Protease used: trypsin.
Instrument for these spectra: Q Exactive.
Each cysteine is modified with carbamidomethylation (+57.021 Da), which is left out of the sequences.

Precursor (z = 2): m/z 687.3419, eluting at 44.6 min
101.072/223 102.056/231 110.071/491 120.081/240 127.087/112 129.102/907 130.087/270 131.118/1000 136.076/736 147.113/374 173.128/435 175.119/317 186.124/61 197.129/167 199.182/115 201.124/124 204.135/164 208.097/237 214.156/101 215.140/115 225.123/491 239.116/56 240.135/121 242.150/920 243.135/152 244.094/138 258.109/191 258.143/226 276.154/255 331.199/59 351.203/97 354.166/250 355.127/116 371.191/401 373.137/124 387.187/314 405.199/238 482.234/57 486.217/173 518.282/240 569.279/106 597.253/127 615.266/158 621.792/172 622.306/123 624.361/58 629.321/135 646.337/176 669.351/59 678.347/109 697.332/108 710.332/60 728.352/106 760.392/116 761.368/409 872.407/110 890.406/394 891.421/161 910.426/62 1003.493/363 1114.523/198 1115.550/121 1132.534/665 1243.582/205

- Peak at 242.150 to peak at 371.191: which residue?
  They sit 129.041 apart, and that matches glutamate (E) (residue mass 129.043).

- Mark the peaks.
  242.150 -> b2, 129.102 -> y1-H2O, 1132.534 -> y9, 225.123 -> b2-NH3, 761.368 -> y6, 371.191 -> b3, 890.406 -> y7, 147.113 -> y1, 1003.493 -> y8, 387.187 -> y3-H2O, 130.087 -> y1-NH3, 276.154 -> y2, 354.166 -> b3-NH3, 518.282 -> y4, 405.199 -> y3, 102.056 -> imm E, 258.143 -> y2-H2O, 101.072 -> imm Q, 1243.582 -> y10-NH3, 1114.523 -> y9-H2O, 258.109 -> int. QE, 646.337 -> y5, 486.217 -> int. LEDQ, 621.792 -> y10-H2O++, 243.135 -> int. EL, 244.094 -> int. DQ, 629.321 -> y5-NH3, 373.137 -> int. EDQ, 355.127 -> int. EDQ-H2O, 215.140 -> int. EL-CO, 872.407 -> y7-H2O, 728.352 -> b6, 214.156 -> a2, 710.332 -> b6-H2O

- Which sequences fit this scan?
  LQELEDQIEEK (secure)

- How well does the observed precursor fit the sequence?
  Expected m/z 687.3434; deviation -2.1 ppm.

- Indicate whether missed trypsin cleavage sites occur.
  None were missed.

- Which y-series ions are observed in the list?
  y1, y2, y3, y4, y5, y6, y7, y8 and y9.

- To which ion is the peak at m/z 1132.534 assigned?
  It is y9 at m/z 1132.534: the last 9 residues (ELEDQIEEK), charge 1+.